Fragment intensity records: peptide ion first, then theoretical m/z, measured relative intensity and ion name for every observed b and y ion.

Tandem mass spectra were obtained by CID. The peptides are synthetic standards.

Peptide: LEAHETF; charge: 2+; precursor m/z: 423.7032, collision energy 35
> 166.086	53 [y1]
> 226.119	3 [b4²⁺]
> 243.134	56 [b2]
> 267.134	13 [y2]
> 290.640	2 [b5²⁺]
> 314.171	3 [b3]
> 341.164	14 [b6²⁺]
> 367.161	3 [y6²⁺]
> 396.177	16 [y3]
> 451.230	8 [b4]
> 533.235	15 [y4]
> 580.273	15 [b5]
> 604.273	100 [y5]
> 681.320	82 [b6]
> 733.315	24 [y6]

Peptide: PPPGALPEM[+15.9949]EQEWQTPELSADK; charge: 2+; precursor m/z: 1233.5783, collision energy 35
> 420.224	17 [b5]
> 533.293	48 [y5]
> 759.388	91 [y7]
> 860.436	43 [y8]
> 988.495	13 [y9]
> 1035.482	13 [b10]
> 1136.526	100 [y20²⁺]
> 1163.540	9 [b11]
> 1174.574	43 [y10]
> 1185.052	96 [y21²⁺]
> 1292.583	26 [b12]
> 1303.616	13 [y11]
> 1431.675	13 [y12]
> 1478.662	17 [b13]
> 1560.718	9 [y13]
> 1606.721	26 [b14]
> 1707.768	52 [b15]
> 1933.864	70 [b17]

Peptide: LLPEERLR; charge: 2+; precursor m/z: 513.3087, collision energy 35
> 175.119	3 [y1]
> 227.175	5 [b2]
> 287.177	14 [y4²⁺]
> 288.203	2 [y2]
> 400.225	100 [y6²⁺]
> 444.304	7 [y3]
> 456.767	11 [y7²⁺]
> 573.347	5 [y4]
> 582.313	1 [b5]
> 702.389	2 [y5]
> 738.414	3 [b6]
> 799.442	20 [y6]
> 851.499	4 [b7]

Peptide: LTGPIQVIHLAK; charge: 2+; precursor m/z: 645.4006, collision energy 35
> 215.139	2 [b2]
> 218.150	3 [y2]
> 331.234	6 [y3]
> 340.726	1 [y6²⁺]
> 369.213	1 [b4]
> 461.298	1 [y8²⁺]
> 468.293	17 [y4]
> 480.287	2 [b9²⁺]
> 482.297	2 [b5]
> 509.824	20 [y9²⁺]
> 536.829	1 [b10²⁺]
> 538.335	100 [y10²⁺]
> 572.348	2 [b11²⁺]
> 581.377	14 [y5]
> 588.859	30 [y11²⁺]
> 610.356	3 [b6]
> 680.445	13 [y6]
> 709.424	3 [b7]
> 808.504	16 [y7]
> 822.508	4 [b8]
> 921.588	3 [y8]
> 959.567	7 [b9]
> 1018.641	5 [y9]
> 1072.651	7 [b10]
> 1075.662	12 [y10]
> 1143.688	8 [b11]

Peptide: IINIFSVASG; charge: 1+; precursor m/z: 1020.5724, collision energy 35
> 341.218	5 [b3]
> 454.302	5 [b4]
> 567.277	7 [y6]
> 601.371	18 [b5]
> 680.361	3 [y7]
> 688.403	13 [b6]
> 787.471	71 [b7]
> 794.404	3 [y8]
> 858.508	98 [b8]
> 945.540	100 [b9]

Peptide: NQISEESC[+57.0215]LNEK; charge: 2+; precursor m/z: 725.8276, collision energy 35
> 243.109	19 [b2]
> 276.155	5 [y2]
> 356.193	35 [b3]
> 390.198	20 [y3]
> 443.225	8 [b4]
> 503.282	10 [y4]
> 504.719	1 [y8²⁺]
> 548.235	2 [y9²⁺]
> 572.267	4 [b5]
> 663.313	15 [y5]
> 668.806	3 [y11²⁺]
> 701.310	14 [b6]
> 750.345	25 [y6]
> 788.342	5 [b7]
> 879.388	24 [y7]
> 948.373	4 [b8]
> 1008.430	25 [y8]
> 1061.457	15 [b9]
> 1095.462	100 [y9]
> 1175.500	6 [b10]
> 1208.546	60 [y10]
> 1304.542	9 [b11]

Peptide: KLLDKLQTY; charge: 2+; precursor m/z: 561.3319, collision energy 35
> 182.081	11 [y1]
> 242.186	9 [b2]
> 283.129	34 [y2]
> 326.687	4 [y5²⁺]
> 355.270	15 [b3]
> 356.242	4 [b6²⁺]
> 411.187	6 [y3]
> 420.271	8 [b7²⁺]
> 470.297	75 [b4]
> 497.284	6 [y8²⁺]
> 524.271	13 [y4]
> 598.392	23 [b5]
> 652.366	38 [y5]
> 711.476	26 [b6]
> 767.393	36 [y6]
> 839.535	57 [b7]
> 880.477	100 [y7]
> 940.583	4 [b8]
> 993.562	79 [y8]

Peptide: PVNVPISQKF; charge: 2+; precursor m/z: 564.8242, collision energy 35
> 197.128	10 [b2]
> 294.181	8 [y2]
> 311.171	36 [b3]
> 410.240	41 [b4]
> 422.240	1 [y3]
> 482.285	4 [b9²⁺]
> 507.293	3 [b5]
> 509.272	12 [y4]
> 620.377	10 [b6]
> 622.356	2 [y5]
> 707.409	3 [b7]
> 719.409	100 [y6]
> 818.477	14 [y7]
> 835.467	13 [b8]
> 932.520	43 [y8]
> 963.562	3 [b9]
> 1031.588	3 [y9]

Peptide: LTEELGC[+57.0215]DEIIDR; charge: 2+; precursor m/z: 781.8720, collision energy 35
> 290.146	6 [y2]
> 344.182	2 [b3]
> 403.230	15 [y3]
> 473.224	11 [b4]
> 516.314	8 [y4]
> 545.763	3 [y9²⁺]
> 586.308	14 [b5]
> 643.330	4 [b6]
> 645.357	6 [y5]
> 674.806	45 [y11²⁺]
> 725.330	9 [y12²⁺]
> 760.384	15 [y6]
> 803.360	4 [b7]
> 918.387	6 [b8]
> 920.414	20 [y7]
> 977.436	100 [y8]
> 1047.430	5 [b9]
> 1090.520	28 [y9]
> 1160.514	11 [b10]
> 1219.562	14 [y10]
> 1273.598	10 [b11]
> 1348.605	10 [y11]
> 1388.625	4 [b12]